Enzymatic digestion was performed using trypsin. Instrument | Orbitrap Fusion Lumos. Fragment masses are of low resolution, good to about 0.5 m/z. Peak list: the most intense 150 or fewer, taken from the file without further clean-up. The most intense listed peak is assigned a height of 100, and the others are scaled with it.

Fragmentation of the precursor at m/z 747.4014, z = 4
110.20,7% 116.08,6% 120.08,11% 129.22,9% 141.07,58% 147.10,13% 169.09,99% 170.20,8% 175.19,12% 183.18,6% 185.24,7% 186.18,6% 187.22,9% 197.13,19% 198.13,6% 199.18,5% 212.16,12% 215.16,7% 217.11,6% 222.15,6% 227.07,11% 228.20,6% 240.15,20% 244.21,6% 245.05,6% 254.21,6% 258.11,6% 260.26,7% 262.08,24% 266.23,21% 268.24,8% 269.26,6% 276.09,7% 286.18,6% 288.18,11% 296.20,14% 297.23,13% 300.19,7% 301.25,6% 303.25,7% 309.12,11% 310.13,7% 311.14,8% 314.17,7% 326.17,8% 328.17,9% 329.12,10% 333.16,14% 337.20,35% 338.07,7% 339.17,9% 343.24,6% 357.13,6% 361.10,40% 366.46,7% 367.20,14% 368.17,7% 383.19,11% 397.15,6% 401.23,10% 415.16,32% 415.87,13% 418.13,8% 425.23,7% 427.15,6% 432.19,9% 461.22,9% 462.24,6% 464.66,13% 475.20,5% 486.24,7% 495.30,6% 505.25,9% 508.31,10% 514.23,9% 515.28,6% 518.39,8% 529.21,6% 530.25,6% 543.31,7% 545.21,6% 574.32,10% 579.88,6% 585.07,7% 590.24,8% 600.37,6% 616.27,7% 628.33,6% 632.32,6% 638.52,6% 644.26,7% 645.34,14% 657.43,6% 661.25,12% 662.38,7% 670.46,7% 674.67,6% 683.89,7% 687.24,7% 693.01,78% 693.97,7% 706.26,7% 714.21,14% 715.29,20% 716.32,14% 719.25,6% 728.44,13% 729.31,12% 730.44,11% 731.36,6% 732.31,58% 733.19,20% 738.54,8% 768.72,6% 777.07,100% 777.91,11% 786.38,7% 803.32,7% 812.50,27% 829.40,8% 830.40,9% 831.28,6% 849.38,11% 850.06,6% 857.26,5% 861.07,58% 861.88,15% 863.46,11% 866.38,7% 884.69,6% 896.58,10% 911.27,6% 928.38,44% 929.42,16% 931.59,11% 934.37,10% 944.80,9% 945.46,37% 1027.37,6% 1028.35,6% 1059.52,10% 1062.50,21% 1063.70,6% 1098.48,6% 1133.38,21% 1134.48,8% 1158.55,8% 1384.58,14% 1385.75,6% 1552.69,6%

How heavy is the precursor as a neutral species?
Taking the proton mass 1.00728 off the m/z and then multiplying by 4 gives 2985.576 Da.

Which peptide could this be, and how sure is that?
FGQQEAAPVVAPAPAPAPEVQTK[Carbamidomethyl]HFTLK (good, 85%)

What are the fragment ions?
120.08: imm. F | 147.10: y1 | 260.26: y2 | 333.16: b3 | 343.24: y3-18 | 361.10: y3 | 415.16: b8^2 | 415.87: y6^2 | 461.22: b4 | 508.31: y4 | 590.24: b5 | 628.33: y5-17 | 645.34: y5 | 661.25: b6 | 693.01: y11^2 | 714.21: b7-18 or y20-18^3 | 715.29: b7-17 | 728.44: y12^2 | 732.31: b7 | 733.19: b7+i | 777.07: y13^2 | 812.50: y14^2 or y6-18 | 829.40: b8 | 830.40: y6 | 861.07: y15^2 | 896.58: y16^2 | 928.38: b9 | 929.42: b9+i | 931.59: y7 | 945.46: y17^2 | 1027.37: b10 | 1059.52: y8 | 1098.48: b11 | 1158.55: y9 | 1384.58: y11 | 1385.75: y11+i | 1552.69: y13

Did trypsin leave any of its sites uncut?
Count: 0.